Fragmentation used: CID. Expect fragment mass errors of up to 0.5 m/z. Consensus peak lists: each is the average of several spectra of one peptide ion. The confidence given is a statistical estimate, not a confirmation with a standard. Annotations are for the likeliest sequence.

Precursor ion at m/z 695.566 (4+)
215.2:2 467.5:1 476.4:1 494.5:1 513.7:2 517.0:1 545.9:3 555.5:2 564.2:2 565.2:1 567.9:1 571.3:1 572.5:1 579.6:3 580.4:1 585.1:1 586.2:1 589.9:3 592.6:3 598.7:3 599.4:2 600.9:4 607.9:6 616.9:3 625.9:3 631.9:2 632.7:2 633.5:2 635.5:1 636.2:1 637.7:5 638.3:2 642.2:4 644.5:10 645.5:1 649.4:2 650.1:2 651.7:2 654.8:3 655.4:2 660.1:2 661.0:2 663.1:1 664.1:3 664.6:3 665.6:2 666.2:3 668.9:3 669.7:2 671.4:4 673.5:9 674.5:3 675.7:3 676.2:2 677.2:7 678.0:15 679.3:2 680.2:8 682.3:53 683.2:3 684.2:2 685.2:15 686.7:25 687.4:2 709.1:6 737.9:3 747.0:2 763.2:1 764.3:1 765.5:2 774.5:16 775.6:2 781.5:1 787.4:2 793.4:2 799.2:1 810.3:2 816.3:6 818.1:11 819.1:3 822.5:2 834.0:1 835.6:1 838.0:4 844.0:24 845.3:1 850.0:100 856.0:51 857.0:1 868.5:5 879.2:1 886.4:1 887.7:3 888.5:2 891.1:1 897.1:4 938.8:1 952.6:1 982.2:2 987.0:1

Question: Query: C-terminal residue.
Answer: Arginine (R)

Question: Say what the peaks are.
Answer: y13++ 644.5, b14-H2O++ 673.5, b14++ 682.3, y15++ 774.5, y16++ 818.1, b26+++ or y26-H2O+++ 850.0, y26+++ 856.0, y18++ 897.1

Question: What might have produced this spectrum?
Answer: TITSAHSTSTGTSMESDSASLGVSDHGR
Match confidence: very high

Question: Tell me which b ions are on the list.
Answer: b14.

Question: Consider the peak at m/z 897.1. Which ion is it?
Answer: The peak at m/z 897.1 is the ion y18++, which here means the last 18 residues (GTSMESDSASLGVSDHGR), charge 2+.